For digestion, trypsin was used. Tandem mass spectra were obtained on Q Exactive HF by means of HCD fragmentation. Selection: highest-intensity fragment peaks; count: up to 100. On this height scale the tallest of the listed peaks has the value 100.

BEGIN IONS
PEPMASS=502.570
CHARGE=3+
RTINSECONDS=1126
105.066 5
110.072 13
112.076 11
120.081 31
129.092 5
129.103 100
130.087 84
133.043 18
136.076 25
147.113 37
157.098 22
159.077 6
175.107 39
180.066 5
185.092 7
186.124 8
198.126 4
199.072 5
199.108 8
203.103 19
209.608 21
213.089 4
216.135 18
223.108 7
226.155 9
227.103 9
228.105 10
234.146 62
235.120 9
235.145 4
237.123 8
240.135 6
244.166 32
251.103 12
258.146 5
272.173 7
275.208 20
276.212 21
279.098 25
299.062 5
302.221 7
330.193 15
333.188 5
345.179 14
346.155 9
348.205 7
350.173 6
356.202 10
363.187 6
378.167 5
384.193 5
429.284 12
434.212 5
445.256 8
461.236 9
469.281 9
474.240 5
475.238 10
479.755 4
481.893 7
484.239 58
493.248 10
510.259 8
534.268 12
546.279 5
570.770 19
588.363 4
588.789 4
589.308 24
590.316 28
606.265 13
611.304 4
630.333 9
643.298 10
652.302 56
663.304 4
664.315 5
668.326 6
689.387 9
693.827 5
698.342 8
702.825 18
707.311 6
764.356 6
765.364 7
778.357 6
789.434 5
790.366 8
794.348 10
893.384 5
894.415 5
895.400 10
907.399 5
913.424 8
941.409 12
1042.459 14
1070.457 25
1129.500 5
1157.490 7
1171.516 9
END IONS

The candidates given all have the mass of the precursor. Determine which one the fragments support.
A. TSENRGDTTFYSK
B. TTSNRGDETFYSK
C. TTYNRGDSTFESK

C

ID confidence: very strong, 99%
Labelled peaks: 129.10 -> y1-H2O; 130.09 -> y1-NH3; 234.15 -> y2; 652.30 -> y11(2+); 175.11 -> a2; 147.11 -> y1; 120.08 -> immonium F; 136.08 -> immonium Y; 570.77 -> y10(2+); 203.10 -> b2; 216.14 -> y2-H2O; 702.83 -> y12(2+); 345.18 -> y3-H2O; 643.30 -> y11-H2O(2+); 895.40 -> b8; 698.34 -> y6; 510.26 -> y4; 185.09 -> b2-H2O; 363.19 -> y3; 693.83 -> y12-H2O(2+); 378.17 -> int. TFE; 611.30 -> y5